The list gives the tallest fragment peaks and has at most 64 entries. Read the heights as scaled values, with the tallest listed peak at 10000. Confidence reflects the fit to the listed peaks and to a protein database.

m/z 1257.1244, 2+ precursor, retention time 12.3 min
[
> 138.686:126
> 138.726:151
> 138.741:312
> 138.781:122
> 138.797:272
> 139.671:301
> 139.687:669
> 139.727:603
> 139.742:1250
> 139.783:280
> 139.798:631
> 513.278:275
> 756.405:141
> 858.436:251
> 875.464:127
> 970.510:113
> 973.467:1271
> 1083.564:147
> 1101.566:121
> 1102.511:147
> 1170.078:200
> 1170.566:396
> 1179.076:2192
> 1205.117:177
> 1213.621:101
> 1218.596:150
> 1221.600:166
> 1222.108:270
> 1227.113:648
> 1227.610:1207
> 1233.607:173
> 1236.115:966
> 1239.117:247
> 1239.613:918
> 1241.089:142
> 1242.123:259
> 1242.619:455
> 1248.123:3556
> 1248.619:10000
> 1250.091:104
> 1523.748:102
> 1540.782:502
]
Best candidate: C(pam)WVNKRDEVVSQQNSRPSGPR, probability 0.35; else none of these, probability 0.65
Measured neutral mass: 2512.234 Da
Explained peaks: 513.278 is y5 | 756.405 is y7 +SR | 1213.621 is y11 | 1540.782 is y14 +EVV | 970.510 is y17^2+ +KRD | 858.436 is b6 | 973.467 is b7 +D | 1102.511 is b8 +E | 1170.078 is b20^2+ | 1523.748 is y14-NH3 | 1248.123 is prec-H2O^2+ | 1248.619 is prec-NH3^2+

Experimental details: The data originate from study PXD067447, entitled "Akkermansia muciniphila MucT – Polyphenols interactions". The origin of the sample is Akkermansia muciniphila ATCC BAA-835. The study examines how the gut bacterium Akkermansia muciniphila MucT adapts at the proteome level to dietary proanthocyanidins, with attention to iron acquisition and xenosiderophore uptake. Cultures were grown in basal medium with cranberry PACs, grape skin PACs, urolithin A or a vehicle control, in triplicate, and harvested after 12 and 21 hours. Recorded for this sample: strain: MucT (ATCC BAA-835); material: cells; medium: basal medium; treatment: vehicle control; time: 21 h. Digestion protease: trypsin. Acquired on Orbitrap Exploris 480 with HCD.